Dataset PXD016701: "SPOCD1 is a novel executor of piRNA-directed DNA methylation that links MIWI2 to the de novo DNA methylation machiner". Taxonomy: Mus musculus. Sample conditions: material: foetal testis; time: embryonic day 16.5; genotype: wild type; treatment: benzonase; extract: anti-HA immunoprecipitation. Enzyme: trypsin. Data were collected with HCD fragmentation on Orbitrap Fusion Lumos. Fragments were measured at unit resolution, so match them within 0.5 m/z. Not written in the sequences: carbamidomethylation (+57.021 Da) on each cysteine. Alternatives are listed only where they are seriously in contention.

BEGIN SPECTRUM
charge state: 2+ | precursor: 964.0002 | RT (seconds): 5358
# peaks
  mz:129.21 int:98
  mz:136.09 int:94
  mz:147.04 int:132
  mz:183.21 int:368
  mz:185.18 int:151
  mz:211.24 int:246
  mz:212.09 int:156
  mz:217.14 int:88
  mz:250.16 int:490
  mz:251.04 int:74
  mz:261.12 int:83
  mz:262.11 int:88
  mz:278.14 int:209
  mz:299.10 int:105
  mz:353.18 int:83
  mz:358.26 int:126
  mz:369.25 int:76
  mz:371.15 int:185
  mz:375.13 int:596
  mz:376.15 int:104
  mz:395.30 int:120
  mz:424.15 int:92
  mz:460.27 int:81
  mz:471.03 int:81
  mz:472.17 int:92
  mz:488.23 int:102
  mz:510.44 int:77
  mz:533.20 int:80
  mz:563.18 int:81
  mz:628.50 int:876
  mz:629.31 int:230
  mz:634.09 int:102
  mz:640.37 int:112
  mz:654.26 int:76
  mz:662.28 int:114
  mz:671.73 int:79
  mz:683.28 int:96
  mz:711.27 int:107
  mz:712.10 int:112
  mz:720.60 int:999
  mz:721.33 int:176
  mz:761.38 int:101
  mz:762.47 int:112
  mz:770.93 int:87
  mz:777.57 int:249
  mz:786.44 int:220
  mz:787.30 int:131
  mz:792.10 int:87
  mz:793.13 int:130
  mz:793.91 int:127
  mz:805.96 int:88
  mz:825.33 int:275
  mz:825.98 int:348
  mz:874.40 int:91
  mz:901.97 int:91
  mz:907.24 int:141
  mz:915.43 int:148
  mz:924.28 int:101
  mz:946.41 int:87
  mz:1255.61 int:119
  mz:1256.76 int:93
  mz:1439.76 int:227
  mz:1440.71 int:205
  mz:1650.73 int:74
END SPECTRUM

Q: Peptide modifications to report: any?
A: No modification to report.

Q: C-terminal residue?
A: Arginine [R].

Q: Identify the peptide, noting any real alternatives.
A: NYPLPSPAATEGGSLTPVR (99%)

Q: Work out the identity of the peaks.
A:
720.60  y15^2+
628.50  y13^2+
375.13  b3
250.16  a2
825.33  y17^2+
1439.76  y15
786.44  y8
278.14  b2
1440.71  y15 iso1
371.15  y3
915.43  y9
907.24  y18^2+
787.30  y8 iso1
358.26  b3-NH3
1255.61  y13 or b13
376.15  b3 iso1
488.23  b4
136.09  Imm-Y
472.17  y4
353.18  y3-H2O
261.12  b2-NH3
460.27  a4
671.73  y14^2+
654.26  b6-H2O

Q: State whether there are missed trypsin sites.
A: None were missed.